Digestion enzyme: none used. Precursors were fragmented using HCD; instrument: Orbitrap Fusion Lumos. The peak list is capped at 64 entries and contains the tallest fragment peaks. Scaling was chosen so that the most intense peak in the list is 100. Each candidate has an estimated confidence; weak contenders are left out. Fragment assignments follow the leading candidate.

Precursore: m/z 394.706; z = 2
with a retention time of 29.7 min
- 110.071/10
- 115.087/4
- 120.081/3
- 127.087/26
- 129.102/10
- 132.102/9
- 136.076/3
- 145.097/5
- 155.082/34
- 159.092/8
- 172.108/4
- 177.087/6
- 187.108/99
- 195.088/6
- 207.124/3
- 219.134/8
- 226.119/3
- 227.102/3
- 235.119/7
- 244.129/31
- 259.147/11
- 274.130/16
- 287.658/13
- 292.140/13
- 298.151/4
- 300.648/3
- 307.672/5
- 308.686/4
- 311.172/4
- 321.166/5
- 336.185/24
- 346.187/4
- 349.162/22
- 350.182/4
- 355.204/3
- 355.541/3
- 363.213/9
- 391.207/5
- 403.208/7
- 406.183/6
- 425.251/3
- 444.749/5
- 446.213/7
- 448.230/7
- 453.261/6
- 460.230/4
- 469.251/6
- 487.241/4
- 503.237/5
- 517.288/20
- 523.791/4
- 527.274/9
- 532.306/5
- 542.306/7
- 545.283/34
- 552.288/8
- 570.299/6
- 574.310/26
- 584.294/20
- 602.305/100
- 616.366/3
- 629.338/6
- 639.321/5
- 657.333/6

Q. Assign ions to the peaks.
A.
187.11: y2
244.13: y3
155.08: b2
292.14: b3
349.16: b4
446.21: b5
545.28: b6
602.31: b7
350.18: b8^2
226.12: y3-18
274.13: b3-18
527.27: b6-18
584.29: b7-18
127.09: a2
321.17: a4
517.29: a6
574.31: a7
195.09: internal-HG
207.12: internal-PH-28
235.12: internal-PH
311.17: internal-GPVG
391.21: internal-HGPV
110.07: imm. H

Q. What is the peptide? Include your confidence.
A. GPHGPVGPA - 99%

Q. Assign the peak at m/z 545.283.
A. m/z 545.283 = b6; the first 6 residues (GPHGPV), charge 1+.

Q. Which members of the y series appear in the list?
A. y2 and y3.

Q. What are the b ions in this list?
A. b2, b3, b4, b5, b6, b7 and b8.